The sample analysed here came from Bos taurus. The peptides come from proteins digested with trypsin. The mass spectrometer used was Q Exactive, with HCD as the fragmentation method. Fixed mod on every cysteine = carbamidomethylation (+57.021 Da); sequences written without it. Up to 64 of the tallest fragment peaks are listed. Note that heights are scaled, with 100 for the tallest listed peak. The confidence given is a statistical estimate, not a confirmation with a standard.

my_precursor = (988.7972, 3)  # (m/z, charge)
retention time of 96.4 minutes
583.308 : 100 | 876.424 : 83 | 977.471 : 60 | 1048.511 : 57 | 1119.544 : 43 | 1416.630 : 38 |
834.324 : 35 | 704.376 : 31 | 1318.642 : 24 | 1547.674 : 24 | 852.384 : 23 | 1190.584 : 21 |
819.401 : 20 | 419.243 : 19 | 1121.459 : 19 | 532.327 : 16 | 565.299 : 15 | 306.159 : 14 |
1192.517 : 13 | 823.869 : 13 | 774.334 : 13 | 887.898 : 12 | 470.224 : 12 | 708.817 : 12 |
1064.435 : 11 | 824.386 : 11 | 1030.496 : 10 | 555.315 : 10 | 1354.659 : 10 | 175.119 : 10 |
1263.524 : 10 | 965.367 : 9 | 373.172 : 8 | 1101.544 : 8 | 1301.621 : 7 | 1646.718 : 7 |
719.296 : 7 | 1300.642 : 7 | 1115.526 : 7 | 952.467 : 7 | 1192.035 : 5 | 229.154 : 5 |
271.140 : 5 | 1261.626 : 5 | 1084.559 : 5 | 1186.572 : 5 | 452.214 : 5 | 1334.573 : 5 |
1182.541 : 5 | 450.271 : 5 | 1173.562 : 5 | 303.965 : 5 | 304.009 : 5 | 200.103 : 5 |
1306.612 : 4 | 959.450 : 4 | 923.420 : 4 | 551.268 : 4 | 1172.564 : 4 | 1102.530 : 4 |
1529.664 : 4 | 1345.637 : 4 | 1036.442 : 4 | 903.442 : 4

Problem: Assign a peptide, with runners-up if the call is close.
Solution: IGDSPIPGSGAYADDMVGAAAATGDGDILMR
Est. probability: 0.99

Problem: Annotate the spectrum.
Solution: 175.12 y1, 200.10 internal GAA, 271.14 internal GAAA, 306.16 y2, 373.17 b4, 419.24 y3, 452.21 b5-H2O, 470.22 b5, 532.33 y4, 551.27 y11-H2O 2+, 555.32 a6, 565.30 b6-H2O, 583.31 b6, 704.38 y6, 819.40 y7, 876.42 y8, 952.47 b11, 977.47 y9, 1030.50 y10-H2O, 1048.51 y10, 1101.54 y11-H2O, 1115.53 b12, 1119.54 y11, 1172.56 y12-H2O, 1173.56 y12-NH3, 1182.54 y25-H2O 2+, 1186.57 b13, 1190.58 y12, 1261.63 y13, 1300.64 y14-H2O, 1318.64 y14, 1416.63 b15, 1529.66 b16-H2O, 1547.67 b16

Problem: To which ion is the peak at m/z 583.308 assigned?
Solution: m/z 583.308, ion b6, the first 6 residues (IGDSPI), charge 1+.

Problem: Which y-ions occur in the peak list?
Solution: y1, y2, y3, y4, y6, y7, y8, y9, y10, y11, y12, y13 and y14.

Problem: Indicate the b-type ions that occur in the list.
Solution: b4, b5, b6, b11, b12, b13, b15 and b16.